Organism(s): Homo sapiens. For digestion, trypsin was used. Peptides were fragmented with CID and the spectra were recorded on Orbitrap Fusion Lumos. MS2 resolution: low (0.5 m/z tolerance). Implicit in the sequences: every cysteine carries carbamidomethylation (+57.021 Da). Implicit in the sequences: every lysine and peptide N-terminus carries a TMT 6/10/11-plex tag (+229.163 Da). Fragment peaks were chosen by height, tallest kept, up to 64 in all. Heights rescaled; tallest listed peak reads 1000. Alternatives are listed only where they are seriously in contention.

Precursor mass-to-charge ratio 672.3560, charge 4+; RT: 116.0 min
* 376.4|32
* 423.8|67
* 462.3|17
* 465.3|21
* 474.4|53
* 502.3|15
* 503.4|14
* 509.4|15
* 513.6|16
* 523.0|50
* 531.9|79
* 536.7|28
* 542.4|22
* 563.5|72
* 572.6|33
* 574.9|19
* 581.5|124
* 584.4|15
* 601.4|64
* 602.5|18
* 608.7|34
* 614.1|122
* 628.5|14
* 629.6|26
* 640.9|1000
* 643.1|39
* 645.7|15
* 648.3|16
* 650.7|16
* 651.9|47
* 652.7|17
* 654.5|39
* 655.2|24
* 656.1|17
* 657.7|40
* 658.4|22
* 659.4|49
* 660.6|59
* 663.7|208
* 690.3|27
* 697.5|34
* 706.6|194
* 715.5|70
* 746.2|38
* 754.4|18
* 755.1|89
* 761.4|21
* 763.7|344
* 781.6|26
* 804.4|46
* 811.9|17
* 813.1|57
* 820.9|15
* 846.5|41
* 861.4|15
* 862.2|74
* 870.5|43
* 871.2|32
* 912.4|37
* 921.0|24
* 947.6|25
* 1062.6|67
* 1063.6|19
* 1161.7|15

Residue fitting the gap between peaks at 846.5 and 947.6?
Gap of 101.1 observed, consistent with residue mass 101.0 for threonine (T).

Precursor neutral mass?
Subtract 1.00728 from the m/z and multiply the result by 4: 2685.395 Da.

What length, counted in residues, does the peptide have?
It contains 21 residues.

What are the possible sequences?
GQSVNMTDVNGQTPLMLSAHK
Confidence: 99%

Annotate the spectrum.
763.7 = y12++, 706.6 = y11++, 581.5 = b9++, 614.1 = y9++, 715.5 = b5, 1062.6 = b8, 601.4 = b4, 813.1 = y13++, 870.5 = y14++, 846.5 = b6, 654.5 = y4-NH3, 376.4 = y1, 781.6 = b13++, 947.6 = b7, 921.0 = y15++, 1063.6 = b8 isotope, 602.5 = b4 isotope

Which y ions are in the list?
y1, y9, y11, y12, y13, y14 and y15.